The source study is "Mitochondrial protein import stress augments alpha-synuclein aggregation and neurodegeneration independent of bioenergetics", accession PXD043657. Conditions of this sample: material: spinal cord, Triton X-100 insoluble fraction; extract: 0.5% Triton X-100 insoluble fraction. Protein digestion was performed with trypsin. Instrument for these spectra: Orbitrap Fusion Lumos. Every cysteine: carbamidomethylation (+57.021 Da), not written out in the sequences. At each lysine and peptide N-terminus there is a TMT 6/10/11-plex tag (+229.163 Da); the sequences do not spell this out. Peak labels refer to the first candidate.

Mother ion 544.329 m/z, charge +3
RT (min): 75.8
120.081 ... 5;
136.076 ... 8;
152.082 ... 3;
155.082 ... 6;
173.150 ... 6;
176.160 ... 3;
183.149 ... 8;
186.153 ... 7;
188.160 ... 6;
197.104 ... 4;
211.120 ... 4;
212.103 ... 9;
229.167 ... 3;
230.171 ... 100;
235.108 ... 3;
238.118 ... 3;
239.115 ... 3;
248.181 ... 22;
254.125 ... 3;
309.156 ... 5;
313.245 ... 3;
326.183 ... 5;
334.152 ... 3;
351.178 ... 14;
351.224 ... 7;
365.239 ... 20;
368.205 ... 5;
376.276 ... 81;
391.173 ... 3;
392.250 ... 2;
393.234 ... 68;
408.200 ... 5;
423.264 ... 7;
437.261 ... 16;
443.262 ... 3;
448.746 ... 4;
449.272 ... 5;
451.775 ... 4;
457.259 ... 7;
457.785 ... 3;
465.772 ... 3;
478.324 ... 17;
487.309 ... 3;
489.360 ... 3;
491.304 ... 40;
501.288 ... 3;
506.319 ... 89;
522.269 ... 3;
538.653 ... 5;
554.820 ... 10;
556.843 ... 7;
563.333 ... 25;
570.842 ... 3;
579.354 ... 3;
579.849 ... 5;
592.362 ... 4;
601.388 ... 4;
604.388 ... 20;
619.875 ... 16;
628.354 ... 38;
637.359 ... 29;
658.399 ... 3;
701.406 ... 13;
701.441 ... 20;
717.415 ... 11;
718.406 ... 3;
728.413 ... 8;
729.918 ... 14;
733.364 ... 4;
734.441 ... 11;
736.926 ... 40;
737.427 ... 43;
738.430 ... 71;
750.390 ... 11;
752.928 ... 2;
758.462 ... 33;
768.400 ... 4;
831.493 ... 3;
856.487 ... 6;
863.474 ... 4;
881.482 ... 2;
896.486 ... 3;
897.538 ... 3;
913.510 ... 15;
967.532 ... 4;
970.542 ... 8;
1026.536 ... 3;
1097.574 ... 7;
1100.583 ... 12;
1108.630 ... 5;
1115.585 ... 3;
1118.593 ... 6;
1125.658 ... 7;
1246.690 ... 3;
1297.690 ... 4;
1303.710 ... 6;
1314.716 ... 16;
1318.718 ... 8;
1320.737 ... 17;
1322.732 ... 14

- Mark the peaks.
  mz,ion
230.171,whole tag
506.319,b2
376.276,y1
393.234,b1
491.304,y2
628.354,b9^2+
758.462,y5
563.333,y8^2+
701.441,y4
604.388,y3
365.239,a1
478.324,a2
437.261,b5^2+
619.875,y9^2+
913.510,b6-NH3
717.415,b4
554.820,y8-NH3^2+
212.103,int. PN
136.076,imm Y
457.259,b6-NH3^2+
351.224,y4^2+
1125.658,y8
856.487,b5-NH3
155.082,int. GP
538.653,parent-NH3^3+
449.272,y6-NH3^2+
368.205,int. PNR
1108.630,y8-NH3
465.772,b6^2+
570.842,b8^2+
897.538,y6-NH3
457.785,y6^2+

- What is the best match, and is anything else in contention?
  YIPNRGPLDK 99%